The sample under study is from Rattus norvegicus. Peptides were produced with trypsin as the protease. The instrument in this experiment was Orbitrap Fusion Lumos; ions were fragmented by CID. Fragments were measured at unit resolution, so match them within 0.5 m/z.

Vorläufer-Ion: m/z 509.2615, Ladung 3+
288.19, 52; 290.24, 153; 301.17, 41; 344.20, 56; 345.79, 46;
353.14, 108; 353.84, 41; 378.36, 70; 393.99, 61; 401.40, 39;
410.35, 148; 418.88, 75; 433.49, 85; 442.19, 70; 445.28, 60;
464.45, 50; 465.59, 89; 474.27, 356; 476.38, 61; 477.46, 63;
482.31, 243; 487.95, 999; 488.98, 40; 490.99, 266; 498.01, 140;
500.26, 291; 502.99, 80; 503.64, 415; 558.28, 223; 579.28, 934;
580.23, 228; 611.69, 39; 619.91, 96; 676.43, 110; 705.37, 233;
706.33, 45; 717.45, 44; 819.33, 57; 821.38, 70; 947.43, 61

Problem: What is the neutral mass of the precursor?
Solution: M = (m/z − 1.00728) × 3 = 1524.763 Da.

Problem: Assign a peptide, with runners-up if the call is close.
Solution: [TMT6plex]-QEAM[Oxidation]NQPGHLR
Probability correct: 99%
Other contenders: none

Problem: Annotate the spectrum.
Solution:
288.19 → y2
290.24 → y5²⁺
353.14 → b4²⁺
410.35 → b5²⁺
474.27 → b6²⁺
482.31 → y4
503.64 → precursor-H2O³⁺
558.28 → b3
579.28 → y5
580.23 → y5 13C
619.91 → b9²⁺
676.43 → b10²⁺
705.37 → b4
706.33 → b4 13C
819.33 → b5
821.38 → y7
947.43 → b6

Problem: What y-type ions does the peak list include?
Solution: y2, y4, y5 and y7.

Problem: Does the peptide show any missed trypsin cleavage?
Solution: Zero missed sites.

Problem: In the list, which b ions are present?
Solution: b3, b4, b5, b6, b9 and b10.